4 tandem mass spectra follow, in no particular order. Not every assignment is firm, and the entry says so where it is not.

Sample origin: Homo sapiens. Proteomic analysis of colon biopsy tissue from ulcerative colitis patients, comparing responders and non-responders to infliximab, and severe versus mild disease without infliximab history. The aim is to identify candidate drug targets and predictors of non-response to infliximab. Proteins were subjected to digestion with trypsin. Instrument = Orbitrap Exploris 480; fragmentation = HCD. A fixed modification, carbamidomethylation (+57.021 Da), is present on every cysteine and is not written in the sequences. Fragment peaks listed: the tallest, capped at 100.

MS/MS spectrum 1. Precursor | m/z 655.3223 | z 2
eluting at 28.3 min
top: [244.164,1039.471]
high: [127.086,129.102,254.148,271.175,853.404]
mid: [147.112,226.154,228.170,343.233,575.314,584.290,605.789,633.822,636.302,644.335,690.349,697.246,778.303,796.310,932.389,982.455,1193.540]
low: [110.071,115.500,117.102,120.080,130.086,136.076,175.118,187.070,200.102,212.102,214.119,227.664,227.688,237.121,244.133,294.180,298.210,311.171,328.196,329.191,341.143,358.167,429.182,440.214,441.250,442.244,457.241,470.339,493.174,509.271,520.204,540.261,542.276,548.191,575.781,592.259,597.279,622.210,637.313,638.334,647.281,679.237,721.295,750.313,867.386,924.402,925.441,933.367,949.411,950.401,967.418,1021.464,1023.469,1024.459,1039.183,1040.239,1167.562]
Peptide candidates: {"VK[+43.0058]GEYDMTVPK": "more likely than not, 80%", "[+43.0058]-VKGEYDMTVPK": "less likely, 5%"}
The doubt is over which residue is modified.
Identified fragments (best match):
| m/z | ion |
|---|---|
| 1039.471 | y9 |
| 244.164 | y2 |
| 271.175 | b2 |
| 129.102 | y1-H2O |
| 853.404 | y7 |
| 254.148 | b2-NH3 |
| 226.154 | y2-H2O |
| 1193.540 | y10-NH3 |
| 690.349 | y6 |
| 575.314 | y5 |
| 343.233 | y3 |
| 982.455 | y8 |
| 605.789 | y10^2 |
| 147.112 | y1 |
| 597.279 | y10-NH3^2 |
| 311.171 | b3-NH3 |
| 949.411 | b8-H2O |
| 1021.464 | y9-H2O |
| 967.418 | b8 |
| 136.076 | Imm-Y |
| 440.214 | b4-NH3 |
| 328.196 | b3 |
| 457.241 | b4 |
| 187.070 | internal GE |
| 130.086 | y1-NH3 |

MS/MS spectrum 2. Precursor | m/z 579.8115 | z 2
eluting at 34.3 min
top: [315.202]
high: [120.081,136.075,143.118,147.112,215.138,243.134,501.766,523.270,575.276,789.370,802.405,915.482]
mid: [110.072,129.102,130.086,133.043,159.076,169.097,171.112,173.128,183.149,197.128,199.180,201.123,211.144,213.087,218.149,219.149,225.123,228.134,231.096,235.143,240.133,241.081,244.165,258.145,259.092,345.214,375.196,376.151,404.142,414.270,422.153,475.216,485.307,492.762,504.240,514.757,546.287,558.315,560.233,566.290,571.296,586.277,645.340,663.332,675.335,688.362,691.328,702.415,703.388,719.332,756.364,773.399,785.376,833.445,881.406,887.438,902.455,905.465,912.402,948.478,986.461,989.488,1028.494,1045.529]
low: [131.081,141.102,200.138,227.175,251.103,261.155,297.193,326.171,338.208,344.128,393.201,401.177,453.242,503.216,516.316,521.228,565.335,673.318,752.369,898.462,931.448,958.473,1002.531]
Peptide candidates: {"LPDMSVK[+43.0058]TPK": "highly likely, 90%"}
Modified residues: carbamylation on K7 | Theoretical neutral mass: 1157.6114 Da | Backbone bonds with an ion: 8 of 9 | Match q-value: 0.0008 | Stretches of unproven order: S5-V6
Identified fragments:
| m/z | ion |
|---|---|
| 523.270 | y9^2 |
| 147.112 | y1 |
| 129.102 | y1-H2O |
| 244.165 | y2 |
| 948.478 | y8 |
| 702.415 | y6 |
| 1045.529 | y9 |
| 130.086 | y1-NH3 |
| 571.296 | prec-NH3^2 |
| 833.445 | y7 |
| 514.757 | y9-NH3^2 |
| 183.149 | a2 |
| 1028.494 | y9-NH3 |
| 211.144 | b2 |
| 345.214 | y3 |
| 326.171 | b3 |
| 931.448 | y8-NH3 |
| 516.316 | y4 |
Probably co-isolated: ELLNLAENNK, 2+, precursor 579.31. Ions: b2 243.134, y2 261.155, y3 375.196, y4 504.240, y5 575.276, y6 688.362, y7 802.405, y8 915.482

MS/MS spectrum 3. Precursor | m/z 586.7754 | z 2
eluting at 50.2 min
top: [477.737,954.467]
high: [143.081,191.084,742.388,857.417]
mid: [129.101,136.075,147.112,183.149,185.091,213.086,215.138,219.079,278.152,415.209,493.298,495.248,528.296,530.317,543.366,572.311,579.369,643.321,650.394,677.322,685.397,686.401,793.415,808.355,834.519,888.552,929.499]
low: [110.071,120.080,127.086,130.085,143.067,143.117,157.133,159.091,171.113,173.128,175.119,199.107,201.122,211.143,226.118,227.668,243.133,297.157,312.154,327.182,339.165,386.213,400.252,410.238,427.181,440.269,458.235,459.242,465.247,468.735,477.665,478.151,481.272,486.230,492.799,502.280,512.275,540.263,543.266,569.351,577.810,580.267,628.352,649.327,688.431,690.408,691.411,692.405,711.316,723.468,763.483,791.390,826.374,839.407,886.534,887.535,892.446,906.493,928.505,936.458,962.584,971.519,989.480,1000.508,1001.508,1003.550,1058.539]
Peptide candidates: {"SMPDVDLHMK": "almost certain, 99%"}
Modified residues: none | Theoretical neutral mass: 1171.5366 Da | Backbone bonds with an ion: 8 of 9 | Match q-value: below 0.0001 | Stretches of unproven order: S1-M2
Identified fragments:
| m/z | ion |
|---|---|
| 477.737 | y8^2 |
| 954.467 | y8 |
| 191.084 | a2 |
| 857.417 | y7 |
| 742.388 | y6 |
| 213.086 | internal PD |
| 677.322 | internal PDVDLH |
| 643.321 | y5 |
| 528.296 | y4 |
| 219.079 | b2 |
| 415.209 | y3 |
| 185.091 | internal PD-CO |
| 147.112 | y1 |
| 129.101 | y1-H2O |
| 278.152 | y2 |
| 427.181 | internal PDVD |
| 468.735 | y8-H2O^2 |
| 110.071 | Imm-H |
| 540.263 | internal PDVDL |
| 936.458 | y8-H2O |
| 130.085 | y1-NH3 |
| 312.154 | internal PDV |
| 465.247 | internal VDLH |
| 839.407 | y7-H2O |

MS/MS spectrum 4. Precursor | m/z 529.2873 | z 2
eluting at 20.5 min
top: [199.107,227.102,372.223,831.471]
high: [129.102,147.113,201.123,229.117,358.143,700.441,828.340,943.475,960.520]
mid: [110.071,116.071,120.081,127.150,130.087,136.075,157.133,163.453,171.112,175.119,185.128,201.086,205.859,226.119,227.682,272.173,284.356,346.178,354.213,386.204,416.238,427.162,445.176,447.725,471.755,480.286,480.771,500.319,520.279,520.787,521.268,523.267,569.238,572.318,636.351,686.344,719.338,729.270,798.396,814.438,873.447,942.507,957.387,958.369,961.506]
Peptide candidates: {"PEMSIKPQK": "almost certain, 99%"}
Modified residues: none | Theoretical neutral mass: 1056.5638 Da | Backbone bonds with an ion: 7 of 8 | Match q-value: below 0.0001 | Stretches of unproven order: P7-Q8
Identified fragments:
| m/z | ion |
|---|---|
| 831.471 | y7 |
| 227.102 | b2 |
| 199.107 | a2 |
| 372.223 | y3 |
| 960.520 | y8 |
| 129.102 | y1-H2O |
| 201.123 | internal SI |
| 700.441 | y6 |
| 943.475 | y8-NH3 |
| 147.113 | y1 |
| 358.143 | b3 |
| 500.319 | y4 |
| 226.119 | internal PQ |
| 354.213 | y3-H2O |
| 130.087 | y1-NH3 |
| 942.507 | y8-H2O |
| 686.344 | b6 |
| 471.755 | y8-H2O^2 |
| 480.771 | y8^2 |
| 814.438 | y7-NH3 |
| 427.162 | b4-H2O |
| 520.279 | prec-H2O^2 |
| 416.238 | y7^2 |
| 447.725 | b8-NH3^2 |
| 445.176 | b4 |